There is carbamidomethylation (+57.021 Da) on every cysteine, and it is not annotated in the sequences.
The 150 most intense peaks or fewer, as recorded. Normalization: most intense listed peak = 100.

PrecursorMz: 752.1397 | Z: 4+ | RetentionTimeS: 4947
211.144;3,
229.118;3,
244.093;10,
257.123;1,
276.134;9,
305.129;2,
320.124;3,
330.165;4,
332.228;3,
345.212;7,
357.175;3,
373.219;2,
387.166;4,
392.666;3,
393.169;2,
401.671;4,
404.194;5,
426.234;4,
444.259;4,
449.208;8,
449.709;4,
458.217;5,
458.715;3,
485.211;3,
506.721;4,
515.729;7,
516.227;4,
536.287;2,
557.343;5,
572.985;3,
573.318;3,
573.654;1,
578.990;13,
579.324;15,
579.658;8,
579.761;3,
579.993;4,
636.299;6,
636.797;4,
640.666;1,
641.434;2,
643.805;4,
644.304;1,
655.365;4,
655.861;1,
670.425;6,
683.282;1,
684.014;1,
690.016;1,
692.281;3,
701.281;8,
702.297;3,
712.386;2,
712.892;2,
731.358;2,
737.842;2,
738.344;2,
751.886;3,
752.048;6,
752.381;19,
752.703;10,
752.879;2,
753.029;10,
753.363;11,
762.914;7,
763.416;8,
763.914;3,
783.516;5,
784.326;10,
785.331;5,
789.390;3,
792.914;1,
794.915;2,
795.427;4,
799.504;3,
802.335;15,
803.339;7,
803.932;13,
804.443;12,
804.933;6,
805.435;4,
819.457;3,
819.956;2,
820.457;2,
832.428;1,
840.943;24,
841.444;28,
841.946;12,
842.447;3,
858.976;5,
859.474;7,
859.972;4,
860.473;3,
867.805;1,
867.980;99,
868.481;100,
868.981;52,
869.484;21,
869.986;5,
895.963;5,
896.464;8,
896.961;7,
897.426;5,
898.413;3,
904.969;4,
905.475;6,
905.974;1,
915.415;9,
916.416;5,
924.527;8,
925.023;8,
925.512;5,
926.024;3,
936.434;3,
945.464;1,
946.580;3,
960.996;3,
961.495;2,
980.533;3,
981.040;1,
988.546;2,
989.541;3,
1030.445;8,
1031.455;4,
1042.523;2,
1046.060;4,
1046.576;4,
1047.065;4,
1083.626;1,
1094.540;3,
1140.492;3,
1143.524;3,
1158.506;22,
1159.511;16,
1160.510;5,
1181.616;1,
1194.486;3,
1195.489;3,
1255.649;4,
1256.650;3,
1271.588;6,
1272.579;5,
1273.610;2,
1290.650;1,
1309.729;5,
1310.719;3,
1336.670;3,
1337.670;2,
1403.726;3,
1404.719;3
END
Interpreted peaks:
y3: 332.228
y6: 641.434
y8: 799.504
y9: 946.580
y10: 1083.626
y12: 1309.729
y12^2: 655.365
y13^2: 712.386
y14^2: 762.914
y15^2: 819.457
y16^2: 867.980
y16^3: 578.990
y17^2: 924.527
y18^2: 988.546
y19^2: 1046.060
b4: 485.211
b6: 701.281
b7: 802.335
b7^2: 401.671
b8: 915.415
b8^2: 458.217
b9: 1030.445
b9^2: 515.729
b10: 1158.506
b10^2: 579.761
b11: 1271.588
b11^2: 636.299
b16^2: 897.426
y16-H2O^2: 858.976
y16-NH3^2: 859.474
b6-H2O: 683.282
b7-H2O: 784.326
b7-H2O^2: 392.666
b8-H2O^2: 449.208
b9-H2O^2: 506.721
b10-H2O: 1140.492
int. LP: 211.144
int. LD: 229.118
int. DQ: 244.093
int. TLD: 330.165
int. LDQ: 357.175
int. PLTN: 426.234
b7-H2O^2 13C: 393.169
b8-H2O^2 13C: 449.709
b8^2 13C: 458.715
b9^2 13C: 516.227
y16^3 13C: 579.324
y16^3 13C2: 579.658
y16^3 13C3: 579.993
b11^2 13C: 636.797
y12^2 13C: 655.861
y13^2 13C: 712.892
y14^2 13C: 763.416
y14^2 13C2: 763.914
b7-H2O 13C: 785.331
b7 13C: 803.339
y15^2 13C: 819.956
y15^2 13C2: 820.457
y16-NH3^2 13C: 859.972
y16-NH3^2 13C2: 860.473
y16^2 13C: 868.481
y16^2 13C2: 868.981
y16^2 13C3: 869.484
b8 13C: 916.416
y17^2 13C: 925.023
b9 13C: 1031.455
b10 13C: 1159.511
b10 13C2: 1160.510
Best match: HFAESETLDQLPLTNPEHFGTPVIGKK
Confidence: near certain, 99%
Mods: none | Molecular formula: C136H209N35O42 | Explained intensity: 62% | Organism: Homo sapiens | Precursor neutral mass: 3004.530 Da

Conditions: Sample from Homo sapiens. Digestion enzyme: trypsin. Peptide fragmentation: HCD.